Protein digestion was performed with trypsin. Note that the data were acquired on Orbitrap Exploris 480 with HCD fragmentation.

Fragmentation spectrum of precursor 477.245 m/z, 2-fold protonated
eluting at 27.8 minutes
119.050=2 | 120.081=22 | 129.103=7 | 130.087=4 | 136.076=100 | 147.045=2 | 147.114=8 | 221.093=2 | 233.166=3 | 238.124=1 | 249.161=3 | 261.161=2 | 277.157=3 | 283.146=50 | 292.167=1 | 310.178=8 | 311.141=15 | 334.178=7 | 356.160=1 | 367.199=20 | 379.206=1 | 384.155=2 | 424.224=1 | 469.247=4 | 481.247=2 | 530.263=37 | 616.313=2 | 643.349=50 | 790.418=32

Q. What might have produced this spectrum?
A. YFIYGYK (confident)

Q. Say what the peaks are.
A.
136.076,Imm-Y
643.349,y5+
283.146,a2+
530.263,y4+
790.418,y6+
120.081,Imm-F
367.199,y3+
311.141,b2+
310.178,y2+
147.114,y1+
334.178,int IYG
129.103,y1-H2O+
130.087,y1-NH3+
233.166,int FI-CO
277.157,int IY
249.161,int IY-CO
384.155,int YGY
261.161,int FI
481.247,int FIYG
221.093,int YG
424.224,b3+
292.167,y2-H2O+

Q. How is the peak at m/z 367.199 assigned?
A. m/z 367.199 is assigned as y3+, that is, the last 3 residues (GYK), charge 1+.